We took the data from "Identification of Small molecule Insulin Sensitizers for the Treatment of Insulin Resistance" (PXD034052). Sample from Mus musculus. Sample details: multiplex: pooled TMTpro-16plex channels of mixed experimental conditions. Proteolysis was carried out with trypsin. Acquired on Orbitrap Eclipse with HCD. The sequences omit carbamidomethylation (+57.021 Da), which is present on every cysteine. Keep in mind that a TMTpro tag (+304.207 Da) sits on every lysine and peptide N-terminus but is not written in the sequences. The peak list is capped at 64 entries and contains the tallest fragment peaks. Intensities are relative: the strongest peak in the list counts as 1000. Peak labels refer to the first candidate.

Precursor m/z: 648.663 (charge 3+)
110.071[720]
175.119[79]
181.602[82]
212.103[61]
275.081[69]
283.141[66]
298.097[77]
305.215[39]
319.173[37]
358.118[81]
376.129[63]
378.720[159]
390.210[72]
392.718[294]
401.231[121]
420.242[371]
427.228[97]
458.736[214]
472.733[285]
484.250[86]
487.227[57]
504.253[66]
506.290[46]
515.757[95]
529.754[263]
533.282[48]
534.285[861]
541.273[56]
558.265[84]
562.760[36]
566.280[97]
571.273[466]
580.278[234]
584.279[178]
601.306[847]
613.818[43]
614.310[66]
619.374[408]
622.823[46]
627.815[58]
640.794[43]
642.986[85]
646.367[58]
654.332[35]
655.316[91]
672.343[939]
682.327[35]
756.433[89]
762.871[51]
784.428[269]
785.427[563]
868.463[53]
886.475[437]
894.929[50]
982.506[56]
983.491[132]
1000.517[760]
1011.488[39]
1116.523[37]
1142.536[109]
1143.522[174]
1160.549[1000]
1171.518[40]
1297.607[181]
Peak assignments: 175.119: y1, 319.173: y3, 390.210: y4, 504.253: y5, 601.306: y6, 672.343: y7, 785.427: y8, 886.475: y9, 1000.517: y10, 1160.549: y11, 1297.607: y12, 762.871: y14^2, 420.242: b1, 534.285: b2, 784.428: b4, 392.718: b4^2, 472.733: b5^2, 529.754: b6^2, 580.278: b7^2, 487.227: y5-NH3, 584.279: y6-NH3, 654.332: y7-H2O, 655.316: y7-NH3, 868.463: y9-H2O, 982.506: y10-H2O, 983.491: y10-NH3, 1143.522: y11-NH3, 640.794: y12-NH3^2, 571.273: b7-H2O^2, 627.815: b8-H2O^2, 506.290: a2, 619.374: a3, 756.433: a4, 642.986: precursor-NH3^3, 212.103: PN internal, 275.081: CN internal, 283.141: APN internal, 298.097: HC internal, 358.118: CNT-H2O internal, 376.129: CNT internal, 110.071: imm(H), 305.215: tag ion
Match: N(deam)NIHCNTIAPNAGSR - 0.99
Formula: C73[13C]7H131N25[15N]2O27S
Share of listed intensity explained: 86%
Cleavages seen: 13 of 14
From protein: Peroxisomal multifunctional enzyme type 2 (Hsd17b4, P51660)
Location: 185-199
Taxon: Mus musculus
Neutral mass: 1942.967 Da
Residues the ladder does not order: G13-S14